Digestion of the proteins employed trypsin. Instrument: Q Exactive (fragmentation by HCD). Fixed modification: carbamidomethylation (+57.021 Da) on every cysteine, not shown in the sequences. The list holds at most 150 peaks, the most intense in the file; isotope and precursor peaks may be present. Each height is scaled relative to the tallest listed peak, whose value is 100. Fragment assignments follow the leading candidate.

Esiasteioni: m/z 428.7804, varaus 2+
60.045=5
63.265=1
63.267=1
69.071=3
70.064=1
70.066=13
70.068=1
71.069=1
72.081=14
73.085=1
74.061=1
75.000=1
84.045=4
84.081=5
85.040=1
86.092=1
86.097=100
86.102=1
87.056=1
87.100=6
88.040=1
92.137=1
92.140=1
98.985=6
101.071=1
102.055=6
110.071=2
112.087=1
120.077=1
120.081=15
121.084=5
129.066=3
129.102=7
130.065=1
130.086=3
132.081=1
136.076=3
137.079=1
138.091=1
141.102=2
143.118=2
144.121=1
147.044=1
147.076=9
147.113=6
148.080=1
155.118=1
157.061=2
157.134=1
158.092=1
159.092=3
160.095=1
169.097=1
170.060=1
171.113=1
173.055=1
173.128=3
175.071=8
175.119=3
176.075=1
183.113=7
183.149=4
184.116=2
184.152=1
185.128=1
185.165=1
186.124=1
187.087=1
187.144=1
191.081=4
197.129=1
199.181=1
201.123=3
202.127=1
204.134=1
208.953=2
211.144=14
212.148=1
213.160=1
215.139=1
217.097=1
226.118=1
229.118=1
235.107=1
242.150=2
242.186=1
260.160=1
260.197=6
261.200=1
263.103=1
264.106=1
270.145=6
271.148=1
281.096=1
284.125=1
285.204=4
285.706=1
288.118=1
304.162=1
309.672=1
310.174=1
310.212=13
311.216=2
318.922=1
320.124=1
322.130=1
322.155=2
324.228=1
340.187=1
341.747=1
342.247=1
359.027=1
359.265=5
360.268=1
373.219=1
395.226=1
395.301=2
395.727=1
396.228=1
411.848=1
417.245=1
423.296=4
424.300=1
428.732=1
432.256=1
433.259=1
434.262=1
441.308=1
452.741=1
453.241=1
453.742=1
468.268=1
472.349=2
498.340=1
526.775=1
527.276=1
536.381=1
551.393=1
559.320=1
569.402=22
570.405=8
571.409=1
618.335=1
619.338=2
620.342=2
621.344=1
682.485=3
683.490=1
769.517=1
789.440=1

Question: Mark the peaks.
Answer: 86.097 imm L/I; 569.402 y5; 72.081 imm V; 211.144 IP internal; 310.212 PLV internal; 70.066 imm P; 147.076 a2; 175.071 b2; 570.405 y5 M+1; 183.113 SI-18 internal; 129.102 y1-18; 270.145 b3-18; 260.197 y2; 87.100 imm L/I M+1; 147.113 y1; 359.265 y3; 84.081 imm K-17; 60.045 a1; 183.149 IP-28 internal; 423.296 IPLV internal; 285.204 y5^2+; 682.485 y6; 130.086 y1-17; 173.128 SI-28 internal; 201.123 SI internal; 157.061 b2-18; 311.216 PLV internal M+1; 472.349 y4; 683.490 y6 M+1; 185.165 LV-28 internal; 285.706 y5^2+ M+1; 212.148 IP internal M+1; 324.228 IPL internal; 213.160 LV internal; 73.085 imm V M+1; 341.747 y6^2+; 424.300 IPLV internal M+1; 360.268 y3 M+1; 242.186 y2-18; 261.200 y2 M+1; 71.069 imm P M+1; 571.409 y5 M+2; 271.148 b3-18 M+1; 260.160 a3; 176.075 b2 M+1; 769.517 y7; 202.127 SI internal M+1; 342.247 y6^2+ M+1; 184.152 IP-28 internal M+1; 148.080 a2 M+1

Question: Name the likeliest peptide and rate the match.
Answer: {"SSIPLVLK": 0.99}

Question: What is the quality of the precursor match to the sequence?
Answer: +3.8 ppm, based on a calculated m/z of 428.7788.

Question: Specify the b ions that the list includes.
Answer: b2.